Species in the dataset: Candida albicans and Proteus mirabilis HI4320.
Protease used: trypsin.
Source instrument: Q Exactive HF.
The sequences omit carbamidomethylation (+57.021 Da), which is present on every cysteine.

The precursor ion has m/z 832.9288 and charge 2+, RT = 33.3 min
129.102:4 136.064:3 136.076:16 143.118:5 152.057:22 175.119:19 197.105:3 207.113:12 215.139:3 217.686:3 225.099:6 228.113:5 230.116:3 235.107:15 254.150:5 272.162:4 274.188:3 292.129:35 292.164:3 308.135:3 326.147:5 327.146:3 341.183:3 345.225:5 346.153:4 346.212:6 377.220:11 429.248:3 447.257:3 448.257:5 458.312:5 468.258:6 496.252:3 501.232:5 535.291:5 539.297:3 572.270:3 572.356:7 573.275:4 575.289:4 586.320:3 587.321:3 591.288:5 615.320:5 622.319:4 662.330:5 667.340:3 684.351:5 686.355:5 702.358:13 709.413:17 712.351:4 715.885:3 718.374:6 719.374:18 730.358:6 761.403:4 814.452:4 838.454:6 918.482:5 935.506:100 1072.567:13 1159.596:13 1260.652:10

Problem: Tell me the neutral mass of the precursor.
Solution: Subtract 1.00728 from the m/z and multiply the result by 2: 1663.843 Da.

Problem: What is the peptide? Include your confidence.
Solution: YAGLTSHPEHNLAVR
Conf.: 0.99
Alternative assignments: none found

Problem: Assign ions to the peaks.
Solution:
| m/z | ion |
|---|---|
| 136.076 | immonium Y |
| 175.119 | y(1) |
| 197.105 | int SH-CO |
| 207.113 | a(2) |
| 215.139 | int LT |
| 225.099 | int SH |
| 235.107 | b(2) |
| 254.150 | int GLT-H2O |
| 272.162 | int GLT |
| 274.188 | y(2) |
| 292.129 | b(3) |
| 308.135 | int TSH-H2O |
| 326.147 | int TSH |
| 345.225 | y(3) |
| 458.312 | y(4) |
| 468.258 | y(8)++ |
| 572.356 | y(5) |
| 575.289 | b(6)-H2O |
| 591.288 | int PEHNL |
| 622.319 | y(11)-NH3++ |
| 662.330 | int PEHNLA |
| 702.358 | a(7) |
| 709.413 | y(6) |
| 712.351 | b(7)-H2O |
| 715.885 | y(13)++ |
| 730.358 | b(7) |
| 838.454 | y(7) |
| 918.482 | y(8)-NH3 |
| 935.506 | y(8) |
| 1072.567 | y(9) |
| 1159.596 | y(10) |
| 1260.652 | y(11) |

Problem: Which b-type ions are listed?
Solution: b2, b3 and b7.